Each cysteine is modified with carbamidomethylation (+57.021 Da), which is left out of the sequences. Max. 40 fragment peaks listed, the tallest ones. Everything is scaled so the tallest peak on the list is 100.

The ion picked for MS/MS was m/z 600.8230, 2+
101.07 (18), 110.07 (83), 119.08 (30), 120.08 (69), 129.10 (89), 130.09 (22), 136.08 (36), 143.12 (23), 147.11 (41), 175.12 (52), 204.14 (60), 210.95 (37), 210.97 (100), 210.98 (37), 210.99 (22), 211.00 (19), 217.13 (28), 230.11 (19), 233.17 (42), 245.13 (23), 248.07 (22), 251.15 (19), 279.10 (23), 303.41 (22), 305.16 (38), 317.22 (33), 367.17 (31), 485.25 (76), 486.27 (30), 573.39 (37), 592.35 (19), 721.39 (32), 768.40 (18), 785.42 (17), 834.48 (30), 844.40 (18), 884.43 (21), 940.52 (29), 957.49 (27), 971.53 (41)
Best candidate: TQHLEFQIGK [0.99]
Formula: C54H85N15O16
Theoretical neutral mass: 1199.6299 Da
Mass error: +1.3 ppm
Cleavages seen: 7 of 9
Precursor neutral mass: 1199.631 Da
Residues whose order the peaks leave open: T1-Q2, F6-Q7
Peaks accounted for:
imm Q	101.07
imm H	110.07
imm F	120.08
y1-H2O	129.10
y1-NH3	130.09
y1	147.11
y2	204.14
b2	230.11
y3	317.22
b3	367.17
y8(2+)	486.27
y5	592.35
y6	721.39
y7	834.48
b7	884.43
y8	971.53

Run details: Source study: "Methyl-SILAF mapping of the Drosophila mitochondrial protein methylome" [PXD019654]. In terms of species, the sample is from Drosophila melanogaster. The peptides come from proteins digested with trypsin. Peptides were fragmented with HCD.